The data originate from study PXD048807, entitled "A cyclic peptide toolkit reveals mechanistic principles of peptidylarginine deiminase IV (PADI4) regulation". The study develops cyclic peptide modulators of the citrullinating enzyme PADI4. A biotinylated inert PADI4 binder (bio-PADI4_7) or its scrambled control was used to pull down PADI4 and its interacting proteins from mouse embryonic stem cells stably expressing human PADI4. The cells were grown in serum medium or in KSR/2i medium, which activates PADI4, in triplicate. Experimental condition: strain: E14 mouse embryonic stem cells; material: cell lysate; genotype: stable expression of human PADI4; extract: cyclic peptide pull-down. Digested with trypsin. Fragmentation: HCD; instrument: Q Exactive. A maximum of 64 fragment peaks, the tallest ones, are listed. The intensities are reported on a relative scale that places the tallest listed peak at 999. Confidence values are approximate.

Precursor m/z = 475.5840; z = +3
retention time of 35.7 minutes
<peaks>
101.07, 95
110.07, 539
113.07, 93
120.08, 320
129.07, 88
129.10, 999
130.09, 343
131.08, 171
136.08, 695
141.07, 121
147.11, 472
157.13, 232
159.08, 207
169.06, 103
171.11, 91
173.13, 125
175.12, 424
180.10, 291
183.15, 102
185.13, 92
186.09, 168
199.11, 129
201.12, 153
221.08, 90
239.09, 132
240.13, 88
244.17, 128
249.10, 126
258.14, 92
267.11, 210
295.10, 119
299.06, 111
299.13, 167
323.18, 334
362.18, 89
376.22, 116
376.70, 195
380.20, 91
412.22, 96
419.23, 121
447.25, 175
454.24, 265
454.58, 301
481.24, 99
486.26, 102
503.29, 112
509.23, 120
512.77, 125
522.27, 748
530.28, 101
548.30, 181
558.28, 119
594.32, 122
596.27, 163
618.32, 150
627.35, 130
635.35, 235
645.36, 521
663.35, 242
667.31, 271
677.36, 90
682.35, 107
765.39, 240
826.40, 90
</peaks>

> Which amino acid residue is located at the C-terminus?
Lysine, written K.

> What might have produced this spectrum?
ASIEHEIPTATQK 99%

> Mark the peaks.
y1+ = 147.11, y3+ = 376.22, y4+ = 447.25, y5+ = 548.30, y6+ = 645.36, y6++ = 323.18, y9++ = 512.77, y12++ = 677.36, b2+ = 159.08, b6+ = 667.31, y1-H2O+ = 129.10, y1-NH3+ = 130.09, y2-NH3+ = 258.14, y3-NH3++ = 180.10, y5-H2O+ = 530.28, y6-H2O+ = 627.35, b2-H2O+ = 141.07, a2+ = 131.08, a3+ = 244.17, int(IEH-H2O) = 362.18, int(IEH) = 380.20, int(IEHE) = 509.23, Q immonium = 101.07, H immonium = 110.07

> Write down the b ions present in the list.
b2 and b6.